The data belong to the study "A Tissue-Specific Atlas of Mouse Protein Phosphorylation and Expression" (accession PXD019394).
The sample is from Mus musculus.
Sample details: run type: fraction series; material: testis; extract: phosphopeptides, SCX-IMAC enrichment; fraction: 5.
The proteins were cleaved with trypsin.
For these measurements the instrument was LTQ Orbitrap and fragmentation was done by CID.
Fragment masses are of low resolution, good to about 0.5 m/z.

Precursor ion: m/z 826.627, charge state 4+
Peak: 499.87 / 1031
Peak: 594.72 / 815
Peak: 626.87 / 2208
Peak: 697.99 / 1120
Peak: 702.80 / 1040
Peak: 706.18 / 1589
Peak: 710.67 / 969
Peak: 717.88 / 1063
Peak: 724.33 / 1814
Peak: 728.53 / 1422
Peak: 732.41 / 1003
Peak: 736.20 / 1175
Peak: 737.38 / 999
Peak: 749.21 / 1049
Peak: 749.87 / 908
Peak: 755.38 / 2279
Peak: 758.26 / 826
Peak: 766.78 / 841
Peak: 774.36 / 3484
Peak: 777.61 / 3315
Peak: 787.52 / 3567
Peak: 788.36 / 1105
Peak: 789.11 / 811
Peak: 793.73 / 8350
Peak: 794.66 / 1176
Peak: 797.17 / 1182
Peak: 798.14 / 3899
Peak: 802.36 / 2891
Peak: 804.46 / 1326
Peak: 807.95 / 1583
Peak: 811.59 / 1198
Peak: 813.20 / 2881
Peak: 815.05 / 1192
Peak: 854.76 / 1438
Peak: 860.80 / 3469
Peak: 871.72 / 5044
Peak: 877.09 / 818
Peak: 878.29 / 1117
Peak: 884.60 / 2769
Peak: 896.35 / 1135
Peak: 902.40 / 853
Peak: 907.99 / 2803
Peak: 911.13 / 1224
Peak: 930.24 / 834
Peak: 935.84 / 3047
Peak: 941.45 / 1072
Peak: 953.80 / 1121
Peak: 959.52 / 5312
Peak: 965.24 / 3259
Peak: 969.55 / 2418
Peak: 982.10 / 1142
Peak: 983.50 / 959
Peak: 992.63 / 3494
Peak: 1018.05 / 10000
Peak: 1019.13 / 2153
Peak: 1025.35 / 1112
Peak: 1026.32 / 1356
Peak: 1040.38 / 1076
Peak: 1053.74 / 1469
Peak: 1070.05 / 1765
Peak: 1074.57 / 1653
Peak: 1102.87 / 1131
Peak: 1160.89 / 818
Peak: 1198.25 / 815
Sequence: GGPVVATAASTAGGTS(+79.97)PVSSSSAASS(+79.97)PSSGRAPGAAK
Est. probability: 55%
Alternatives: GGPVVATAASTAGGTS(+79.97)PVSSSSAAS(+79.97)SPSSGRAPGAAK [10%]; GGPVVATAASTAGGTS(+79.97)PVSSSSAASSPSS(+79.97)GRAPGAAK [5%]; GGPVVATAASTAGGTS(+79.97)PVSSSSAASSPS(+79.97)SGRAPGAAK [5%]
Too few site-determining ions to place the modification firmly.
Neutral mass: 3302.479 Da
Peak identities (best match):
871.72 y19²⁺
798.14 y26³⁺
774.36 y25³⁺
860.80 y28³⁺
802.36 p-H3PO4⁴⁺
724.33 b9
1070.05 b25²⁺
1053.74 y22²⁺
697.99 y15²⁺
983.50 b12